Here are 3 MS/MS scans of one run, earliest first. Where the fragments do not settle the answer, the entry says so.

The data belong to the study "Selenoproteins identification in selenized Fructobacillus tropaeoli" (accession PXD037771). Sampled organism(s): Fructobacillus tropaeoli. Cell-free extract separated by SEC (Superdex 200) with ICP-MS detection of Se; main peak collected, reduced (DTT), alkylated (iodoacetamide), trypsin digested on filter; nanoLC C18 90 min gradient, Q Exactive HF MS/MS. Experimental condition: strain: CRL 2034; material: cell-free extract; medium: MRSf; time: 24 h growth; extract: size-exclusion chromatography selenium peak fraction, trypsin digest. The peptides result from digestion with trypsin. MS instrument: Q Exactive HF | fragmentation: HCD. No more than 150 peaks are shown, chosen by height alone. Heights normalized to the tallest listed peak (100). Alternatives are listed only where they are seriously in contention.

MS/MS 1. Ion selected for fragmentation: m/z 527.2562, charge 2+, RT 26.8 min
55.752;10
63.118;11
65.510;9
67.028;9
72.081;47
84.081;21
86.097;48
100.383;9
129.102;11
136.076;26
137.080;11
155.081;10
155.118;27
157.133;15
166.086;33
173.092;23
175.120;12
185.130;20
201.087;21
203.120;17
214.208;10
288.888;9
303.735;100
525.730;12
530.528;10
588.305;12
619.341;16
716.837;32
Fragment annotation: nothing assigned
Possible peptides: no peptide assigned

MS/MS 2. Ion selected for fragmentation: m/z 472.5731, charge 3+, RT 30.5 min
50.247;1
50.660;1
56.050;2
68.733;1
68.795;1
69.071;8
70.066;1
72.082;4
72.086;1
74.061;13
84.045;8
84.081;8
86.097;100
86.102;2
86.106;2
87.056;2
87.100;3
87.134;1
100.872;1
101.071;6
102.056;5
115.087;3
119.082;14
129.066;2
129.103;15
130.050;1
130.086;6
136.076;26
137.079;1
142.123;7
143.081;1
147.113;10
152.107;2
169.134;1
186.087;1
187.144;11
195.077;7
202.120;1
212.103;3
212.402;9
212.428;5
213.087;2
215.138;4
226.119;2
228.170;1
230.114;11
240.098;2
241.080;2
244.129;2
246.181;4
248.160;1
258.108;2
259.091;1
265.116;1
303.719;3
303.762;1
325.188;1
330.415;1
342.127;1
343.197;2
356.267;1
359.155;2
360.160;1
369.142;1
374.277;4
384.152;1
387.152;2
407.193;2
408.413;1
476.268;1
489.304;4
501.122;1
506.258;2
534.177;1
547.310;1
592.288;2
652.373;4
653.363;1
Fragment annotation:
147.113: y1
74.061: y1²⁺
246.181: y2
374.277: y3
489.304: y4
652.373: y5
215.138: b2
343.197: b3
129.103: y1-H2O
130.086: y1-NH3
228.170: y2-H2O
356.267: y3-H2O
592.288: y9-H2O²⁺
325.188: b3-H2O
187.144: a2
202.120: internal TQ-CO
212.103: internal TQ-H2O
230.114: internal TQ
240.098: internal QE-H2O
241.080: internal EE-H2O
244.129: internal DK
258.108: internal QE
259.091: internal EE
359.155: internal TQE
369.142: internal QEE-H2O
387.152: internal QEE
407.193: internal YDK
506.258: internal YDKV
72.082: Imm-V
84.045: Imm-E-H2O
84.081: Imm-K-NH3
86.097: Imm-L/I
101.071: Imm-Q
102.056: Imm-E
136.076: Imm-Y
137.079: Imm-Y isotope
360.160: internal TQE isotope
Possible peptides:
1. ITQEEYYDKVK 90%
Chemical formula: C64H98N14O22
Monoisotopic mass: 1414.6980 Da
Error: -0.4 ppm
Cleavages seen: 7 of 10
From protein: Foldase protein PrsA (prsA, A0ABM9MS24)
Taxon: Fructobacillus tropaeoli

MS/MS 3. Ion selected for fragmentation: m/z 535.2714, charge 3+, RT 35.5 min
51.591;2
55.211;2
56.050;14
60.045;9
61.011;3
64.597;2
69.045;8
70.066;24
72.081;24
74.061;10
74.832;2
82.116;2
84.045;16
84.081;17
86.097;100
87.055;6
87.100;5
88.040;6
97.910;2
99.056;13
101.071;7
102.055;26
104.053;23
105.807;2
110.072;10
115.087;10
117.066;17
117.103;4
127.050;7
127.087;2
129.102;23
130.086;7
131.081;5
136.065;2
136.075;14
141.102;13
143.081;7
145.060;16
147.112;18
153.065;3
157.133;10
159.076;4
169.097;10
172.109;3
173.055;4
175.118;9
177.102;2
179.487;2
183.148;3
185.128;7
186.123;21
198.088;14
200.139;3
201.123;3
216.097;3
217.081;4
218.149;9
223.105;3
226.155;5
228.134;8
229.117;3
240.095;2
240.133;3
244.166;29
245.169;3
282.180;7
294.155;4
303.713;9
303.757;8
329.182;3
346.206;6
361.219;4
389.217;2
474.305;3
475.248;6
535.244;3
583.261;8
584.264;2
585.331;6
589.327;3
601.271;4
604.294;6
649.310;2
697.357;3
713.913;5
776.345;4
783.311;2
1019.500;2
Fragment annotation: nothing assigned
Possible peptides: none found